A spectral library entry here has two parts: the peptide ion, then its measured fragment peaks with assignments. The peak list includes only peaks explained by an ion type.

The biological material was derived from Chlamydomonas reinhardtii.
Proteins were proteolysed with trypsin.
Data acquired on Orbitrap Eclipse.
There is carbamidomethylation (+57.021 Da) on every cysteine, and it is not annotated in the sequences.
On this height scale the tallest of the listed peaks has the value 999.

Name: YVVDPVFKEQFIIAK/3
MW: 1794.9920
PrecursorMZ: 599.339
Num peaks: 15
169.13 94 int. PV-CO
197.13 46 int. PV
218.15 110 y(2)
235.14 999 a(2)
263.14 341 b(2)
312.16 65 int. VDP
593.34 48 precursor-H2O+++
660.39 616 y(11)++
717.90 231 y(12)++
767.44 718 y(13)++
767.94 789 y(13)++ isotope
816.97 86 y(14)++
817.47 115 y(14)++ isotope
848.49 76 y(7)
1123.65 135 y(9)
Confidence: 0.99

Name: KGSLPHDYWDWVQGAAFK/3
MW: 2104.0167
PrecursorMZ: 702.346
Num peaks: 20
159.09 862 W immonium
359.68 377 b(7)-NH3++
368.19 759 b(7)++
386.24 323 b(4)
441.21 437 b(8)-NH3++
449.72 473 b(8)++
493.28 802 y(5)
542.76 437 b(9)++
600.28 954 b(10)++
621.34 999 y(6)
693.32 406 b(11)++
720.40 978 y(7)
806.88 362 b(13)++
826.88 404 b(14)-NH3++
860.40 739 y(14)++
906.48 641 y(8)
988.97 664 y(17)++
1021.51 862 y(9)
1199.55 535 b(10)
1207.59 472 y(10)
Confidence: 0.99